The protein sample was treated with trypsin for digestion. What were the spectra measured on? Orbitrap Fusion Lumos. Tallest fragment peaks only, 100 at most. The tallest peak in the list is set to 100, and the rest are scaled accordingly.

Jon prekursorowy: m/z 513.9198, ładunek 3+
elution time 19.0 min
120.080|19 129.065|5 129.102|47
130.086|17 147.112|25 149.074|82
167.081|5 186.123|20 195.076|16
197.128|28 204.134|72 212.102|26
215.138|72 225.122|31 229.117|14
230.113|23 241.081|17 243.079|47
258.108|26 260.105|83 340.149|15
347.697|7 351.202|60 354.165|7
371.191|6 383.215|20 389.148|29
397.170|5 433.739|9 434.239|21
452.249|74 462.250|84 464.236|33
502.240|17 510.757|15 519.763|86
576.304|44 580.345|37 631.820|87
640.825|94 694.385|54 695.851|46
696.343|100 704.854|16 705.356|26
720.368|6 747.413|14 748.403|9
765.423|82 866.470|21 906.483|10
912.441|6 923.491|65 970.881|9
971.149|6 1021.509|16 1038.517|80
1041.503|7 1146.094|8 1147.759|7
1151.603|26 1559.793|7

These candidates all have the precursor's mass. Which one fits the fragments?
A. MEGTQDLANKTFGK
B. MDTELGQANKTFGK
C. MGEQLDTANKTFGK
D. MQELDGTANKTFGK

Answer D: MQELDGTANKTFGK. Number of matched b and y ions: 10 for A, 10 for B, 12 for C and 21 for D.

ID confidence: 0.99
Interpreted peaks:
y1: 147.112
y2: 204.134
y3: 351.202
y4: 452.249
y5: 580.345
y6: 694.385
y6 2+: 347.697
y7: 765.423
y7 2+: 383.215
y8: 866.470
y8 2+: 433.739
y9: 923.491
y9 2+: 462.250
y10: 1038.517
y10 2+: 519.763
y11: 1151.603
y11 2+: 576.304
y12 2+: 640.825
y13 2+: 704.854
b2: 260.105
b3: 389.148
y1-H2O: 129.102
y1-NH3: 130.086
y2-H2O: 186.123
y4-H2O: 434.239
y7-H2O: 747.413
y7-NH3: 748.403
y10-H2O 2+: 510.757
y12-H2O 2+: 631.820
y13-H2O 2+: 695.851
y13-NH3 2+: 696.343
b2-NH3: 243.079
internal GTA-H2O: 212.102
internal LD: 229.117
internal GTA: 230.113
internal QE: 258.108
internal QEL: 371.191
imm. F: 120.080
y13 2+ 13C: 705.356